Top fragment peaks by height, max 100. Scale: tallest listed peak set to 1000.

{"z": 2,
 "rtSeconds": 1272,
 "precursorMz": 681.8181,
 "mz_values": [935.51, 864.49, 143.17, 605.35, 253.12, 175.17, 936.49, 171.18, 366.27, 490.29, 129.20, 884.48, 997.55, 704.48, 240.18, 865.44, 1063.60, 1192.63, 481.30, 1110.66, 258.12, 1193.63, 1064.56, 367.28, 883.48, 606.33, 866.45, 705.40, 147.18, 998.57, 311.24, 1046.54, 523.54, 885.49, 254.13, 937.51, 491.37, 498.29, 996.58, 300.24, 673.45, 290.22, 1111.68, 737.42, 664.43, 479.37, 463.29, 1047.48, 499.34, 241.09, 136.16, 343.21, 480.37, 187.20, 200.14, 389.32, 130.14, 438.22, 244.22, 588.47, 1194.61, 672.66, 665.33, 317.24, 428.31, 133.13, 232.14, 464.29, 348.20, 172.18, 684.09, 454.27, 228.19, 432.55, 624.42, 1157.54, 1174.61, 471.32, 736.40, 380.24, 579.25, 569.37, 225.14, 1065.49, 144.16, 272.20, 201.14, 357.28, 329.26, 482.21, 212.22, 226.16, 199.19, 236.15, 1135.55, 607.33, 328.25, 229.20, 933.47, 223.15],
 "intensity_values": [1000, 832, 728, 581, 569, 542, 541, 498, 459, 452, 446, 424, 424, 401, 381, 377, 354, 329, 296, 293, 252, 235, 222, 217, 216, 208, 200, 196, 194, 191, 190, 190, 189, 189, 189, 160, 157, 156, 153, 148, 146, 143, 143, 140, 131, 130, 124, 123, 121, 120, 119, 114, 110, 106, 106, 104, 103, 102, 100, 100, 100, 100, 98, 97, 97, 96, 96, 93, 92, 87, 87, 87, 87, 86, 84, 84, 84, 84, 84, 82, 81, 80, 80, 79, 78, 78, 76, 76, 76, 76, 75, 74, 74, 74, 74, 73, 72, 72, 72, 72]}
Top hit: AVEQAC(cam)VDTVDR
How sure: 0.99
Modified residues: carbamidomethylation on C6 | Formula: C54H91N17O22S | Monoisotopic mass: 1361.6245 Da | Matched intensity: 46% | Cleavages seen: 10 of 11 | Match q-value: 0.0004 | Observed mass: 1361.622 Da | Order not fixed by the main ion series: A1-V2
Ions assigned: 175.17 is y1 +R | 290.22 is y2 +D | 389.32 is y3 +V | 490.29 is y4 +T | 605.35 is y5 +D | 704.48 is y6 +V | 864.49 is y7 +C(cam) | 935.51 is y8 +A | 1063.60 is y9 +Q | 1192.63 is y10 +E | 171.18 is b2 +AV | 300.24 is b3 +E | 428.31 is b4 +Q | 499.34 is b5 +A | 1046.54 is y9-NH3 | 1174.61 is y10-H2O | 481.30 is b5-H2O | 143.17 is a2 | 471.32 is a5 | 491.37 is y4 isotope | 606.33 is y5 isotope | 705.40 is y6 isotope | 865.44 is y7 isotope | 936.49 is y8 isotope | 1047.48 is y9-NH3 isotope | 1064.56 is y9 isotope | 1193.63 is y10 isotope

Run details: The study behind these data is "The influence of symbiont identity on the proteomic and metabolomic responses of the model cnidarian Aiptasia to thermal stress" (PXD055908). The sample originates from Exaiptasia diaphana. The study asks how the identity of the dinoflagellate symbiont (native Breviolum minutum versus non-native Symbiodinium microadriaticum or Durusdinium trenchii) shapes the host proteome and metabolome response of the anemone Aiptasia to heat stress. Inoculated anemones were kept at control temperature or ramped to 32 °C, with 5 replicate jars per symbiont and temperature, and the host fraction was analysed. Sample details: material: host tissue fraction (symbionts removed). Cleavage enzyme: trypsin. Mass spectrometer Orbitrap Fusion Lumos, fragmentation HCD. Fragment m/z values are accurate only to about 0.5.